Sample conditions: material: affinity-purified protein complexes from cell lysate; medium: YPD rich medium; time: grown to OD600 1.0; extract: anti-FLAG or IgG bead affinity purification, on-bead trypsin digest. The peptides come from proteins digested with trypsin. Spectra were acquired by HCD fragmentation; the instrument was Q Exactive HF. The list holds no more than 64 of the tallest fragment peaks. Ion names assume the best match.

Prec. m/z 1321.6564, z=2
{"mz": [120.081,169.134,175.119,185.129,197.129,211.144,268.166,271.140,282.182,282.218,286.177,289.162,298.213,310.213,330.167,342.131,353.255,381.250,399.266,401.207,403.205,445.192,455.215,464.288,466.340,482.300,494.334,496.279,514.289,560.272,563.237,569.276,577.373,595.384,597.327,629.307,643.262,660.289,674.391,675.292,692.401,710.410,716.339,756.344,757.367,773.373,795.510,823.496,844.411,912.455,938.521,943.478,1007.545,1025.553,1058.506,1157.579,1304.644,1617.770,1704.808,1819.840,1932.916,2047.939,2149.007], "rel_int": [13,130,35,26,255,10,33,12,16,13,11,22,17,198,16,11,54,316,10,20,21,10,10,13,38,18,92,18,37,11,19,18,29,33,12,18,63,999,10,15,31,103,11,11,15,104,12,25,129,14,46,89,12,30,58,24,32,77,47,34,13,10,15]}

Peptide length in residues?
A total of 24 residues.

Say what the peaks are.
- 120.08: immonium F
- 169.13: a2
- 175.12: y1
- 185.13: int(IA)
- 197.13: b2
- 211.14: int(IP)
- 268.17: int(ALT-H2O)
- 282.18: int(AIP)
- 282.22: a3
- 286.18: int(ALT)
- 289.16: y2
- 298.21: int(IAL)
- 310.21: b3
- 330.17: int(LTD)
- 353.26: a4
- 381.25: b4
- 401.21: int(ALTD)
- 403.21: y3
- 445.19: int(TDLD)
- 466.34: a5
- 494.33: b5
- 560.27: int(PSEFV)
- 563.24: y4
- 577.37: b6-H2O
- 595.38: b6
- 643.26: y5-NH3
- 660.29: y5
- 692.40: b7-H2O
- 710.41: b7
- 756.34: y6-NH3
- 773.37: y6
- 823.50: b8
- 844.41: y7
- 938.52: b9
- 943.48: y8
- 1007.55: b10-H2O
- 1025.55: b10
- 1058.51: y9
- 1157.58: y10
- 1304.64: y11
- 1617.77: y14
- 1704.81: y15
- 1819.84: y16
- 1932.92: y17
- 2047.94: y18
- 2149.01: y19

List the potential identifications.
PVIALTDLDSPSEFVDVAIPC(cam)NNR - secure

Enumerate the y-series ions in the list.
y1, y2, y3, y4, y5, y6, y7, y8, y9, y10, y11, y14, y15, y16, y17, y18 and y19.

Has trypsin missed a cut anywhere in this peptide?
No site was missed.